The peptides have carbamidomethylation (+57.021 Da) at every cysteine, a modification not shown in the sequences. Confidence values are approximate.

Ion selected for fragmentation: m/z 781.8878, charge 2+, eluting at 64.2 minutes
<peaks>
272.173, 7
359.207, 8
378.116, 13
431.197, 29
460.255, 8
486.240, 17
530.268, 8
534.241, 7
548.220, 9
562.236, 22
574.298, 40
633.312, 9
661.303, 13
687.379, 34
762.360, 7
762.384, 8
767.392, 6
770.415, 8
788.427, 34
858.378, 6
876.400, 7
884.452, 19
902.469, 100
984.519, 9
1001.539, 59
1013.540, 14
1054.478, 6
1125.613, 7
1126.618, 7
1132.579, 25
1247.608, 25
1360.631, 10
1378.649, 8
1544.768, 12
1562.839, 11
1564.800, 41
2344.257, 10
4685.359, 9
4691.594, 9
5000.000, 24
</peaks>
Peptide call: ALMDMVNTINTSPR, 0.99
Calculated mass: 1561.7592 Da; Mass error: +1.2 ppm; Bond coverage: 11 of 13; Precursor neutral mass: 1561.761 Da
Fragment ions:
<peaks>
272.173, 7 (y2)
359.207, 8 (y3)
378.116, 13 (internal MDM)
431.197, 29 (b4)
460.255, 8 (y4)
486.240, 17 (?)
530.268, 8 (?)
534.241, 7 (a5)
548.220, 9 (?)
562.236, 22 (b5)
574.298, 40 (y5)
633.312, 9 (a6)
661.303, 13 (b6)
687.379, 34 (y6)
762.360, 7 (?)
762.384, 8 (?)
767.392, 6 (?)
770.415, 8 (y7-H2O)
788.427, 34 (y7)
858.378, 6 (b8-H2O)
876.400, 7 (b8)
884.452, 19 (y8-H2O)
902.469, 100 (y8)
984.519, 9 (y9-NH3)
1001.539, 59 (y9)
1013.540, 14 (?)
1054.478, 6 (?)
1125.613, 7 (?)
1126.618, 7 (?)
1132.579, 25 (y10)
1247.608, 25 (y11)
1360.631, 10 (y12-H2O)
1378.649, 8 (y12)
1544.768, 12 (?)
1562.839, 11 (?)
1564.800, 41 (?)
2344.257, 10 (?)
4685.359, 9 (?)
4691.594, 9 (?)
5000.000, 24 (?)
</peaks>

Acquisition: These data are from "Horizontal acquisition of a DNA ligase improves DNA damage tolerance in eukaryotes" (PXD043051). The sample was taken from Adineta vaga. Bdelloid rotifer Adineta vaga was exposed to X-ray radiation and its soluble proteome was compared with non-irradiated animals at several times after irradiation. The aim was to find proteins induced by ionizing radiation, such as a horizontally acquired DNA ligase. Conditions of this sample: material: whole animal soluble protein extract. Digestion: trypsin. The data come from timsTOF Pro.